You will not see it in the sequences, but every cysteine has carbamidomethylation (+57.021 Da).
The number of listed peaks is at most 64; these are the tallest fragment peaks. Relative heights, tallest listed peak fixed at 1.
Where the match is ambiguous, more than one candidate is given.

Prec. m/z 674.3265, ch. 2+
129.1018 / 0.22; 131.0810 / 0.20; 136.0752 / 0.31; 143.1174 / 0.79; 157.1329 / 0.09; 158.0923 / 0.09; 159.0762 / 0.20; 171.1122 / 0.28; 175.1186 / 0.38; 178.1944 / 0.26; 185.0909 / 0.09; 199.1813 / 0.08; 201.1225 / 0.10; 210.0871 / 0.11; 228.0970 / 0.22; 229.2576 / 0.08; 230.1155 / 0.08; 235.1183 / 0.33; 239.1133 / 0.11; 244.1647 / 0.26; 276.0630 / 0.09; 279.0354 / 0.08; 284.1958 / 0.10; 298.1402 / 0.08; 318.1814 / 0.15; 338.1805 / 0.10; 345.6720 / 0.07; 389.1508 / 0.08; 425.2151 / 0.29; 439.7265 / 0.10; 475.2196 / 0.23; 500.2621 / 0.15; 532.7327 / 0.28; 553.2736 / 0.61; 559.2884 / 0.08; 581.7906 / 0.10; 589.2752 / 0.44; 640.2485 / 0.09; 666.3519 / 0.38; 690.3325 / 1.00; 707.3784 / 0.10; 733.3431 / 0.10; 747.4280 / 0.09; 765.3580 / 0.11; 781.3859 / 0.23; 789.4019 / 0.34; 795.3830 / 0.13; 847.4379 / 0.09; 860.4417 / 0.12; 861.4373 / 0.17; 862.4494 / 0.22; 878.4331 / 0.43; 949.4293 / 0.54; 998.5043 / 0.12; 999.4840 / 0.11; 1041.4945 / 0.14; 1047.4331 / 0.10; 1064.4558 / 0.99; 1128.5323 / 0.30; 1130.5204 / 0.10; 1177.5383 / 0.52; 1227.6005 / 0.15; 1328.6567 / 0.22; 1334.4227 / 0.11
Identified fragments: 175.1186 y1, 338.1805 y2, 425.2151 y3, 553.2736 y4, 690.3325 y5, 345.6720 y5^2+, 789.4019 y6, 949.4293 y7, 475.2196 y7^2+, 1064.4558 y8, 532.7327 y8^2+, 1177.5383 y9, 589.2752 y9^2+, 171.1122 b2, 284.1958 b3, 795.3830 b7, 158.0923 y1-17, 1047.4331 y8-17, 143.1174 a2, 276.0630 internal-DC, 389.1508 internal-LDC, 136.0752 Imm-Y
Rank 1: GILDCVHQSYR [0.99]
Mods: only the fixed ones; Monoisotopic mass: 1346.6401 Da; Matched intensity: 54%; Backbone bonds with an ion: 9 of 10; Protein: Mitochondrial basic amino acids transporter (SLC25A29, Q8N8R3); Residues: 230-240

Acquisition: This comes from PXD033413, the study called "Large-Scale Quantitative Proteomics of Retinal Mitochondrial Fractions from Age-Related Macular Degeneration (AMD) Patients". Source organism: Homo sapiens. Digestion: trypsin. Instrument | Orbitrap Fusion Lumos.